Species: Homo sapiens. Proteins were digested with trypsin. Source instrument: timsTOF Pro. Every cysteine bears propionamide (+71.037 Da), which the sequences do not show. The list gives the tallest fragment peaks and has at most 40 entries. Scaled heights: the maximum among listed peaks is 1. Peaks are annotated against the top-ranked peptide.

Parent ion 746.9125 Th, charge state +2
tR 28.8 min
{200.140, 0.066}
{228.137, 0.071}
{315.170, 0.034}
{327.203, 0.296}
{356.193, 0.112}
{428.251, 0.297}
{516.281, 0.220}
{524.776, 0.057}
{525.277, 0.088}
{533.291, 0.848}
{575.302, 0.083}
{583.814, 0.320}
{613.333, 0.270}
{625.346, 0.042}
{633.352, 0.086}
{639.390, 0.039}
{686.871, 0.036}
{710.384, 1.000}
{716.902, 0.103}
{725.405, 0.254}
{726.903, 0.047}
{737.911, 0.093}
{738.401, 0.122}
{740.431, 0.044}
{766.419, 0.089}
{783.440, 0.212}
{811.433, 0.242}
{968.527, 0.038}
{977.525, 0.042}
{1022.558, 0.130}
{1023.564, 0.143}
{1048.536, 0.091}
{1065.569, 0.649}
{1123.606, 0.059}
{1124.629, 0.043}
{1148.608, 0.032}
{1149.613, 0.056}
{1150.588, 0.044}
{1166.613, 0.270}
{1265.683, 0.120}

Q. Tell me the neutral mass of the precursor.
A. M = (m/z − 1.00728) × 2 = 1491.810 Da.

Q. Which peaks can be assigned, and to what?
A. [(200.14, "a2"), (228.14, "b2"), (315.17, "y3-NH3"), (327.20, "b3"), (356.19, "internal-TPR[Deamidated]"), (428.25, "b4"), (516.28, "y5"), (524.78, "y10-NH3++"), (533.29, "y10++"), (575.30, "y11-NH3++"), (583.81, "y11++"), (613.33, "y6"), (633.35, "y12++"), (710.38, "y7"), (737.91, "prec-H2O++"), (738.40, "prec-NH3++"), (766.42, "b7-NH3"), (783.44, "b7"), (811.43, "y8"), (968.53, "y9"), (1048.54, "y10-NH3"), (1065.57, "y10"), (1148.61, "y11-H2O"), (1149.61, "y11-NH3"), (1166.61, "y11"), (1265.68, "y12")]

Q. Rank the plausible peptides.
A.
* NIVTPR[Deamidated]TPPPSQGK [90%]

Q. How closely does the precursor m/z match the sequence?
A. Theory gives m/z 746.9095; the error is then +4.0 ppm.

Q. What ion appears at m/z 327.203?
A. m/z 327.203 is b3: the first 3 residues (NIV), charge 1+.

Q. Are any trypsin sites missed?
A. No, none.

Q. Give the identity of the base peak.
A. What appears at m/z 710.384 is y7, namely the last 7 residues (PPPSQGK), charge 1+.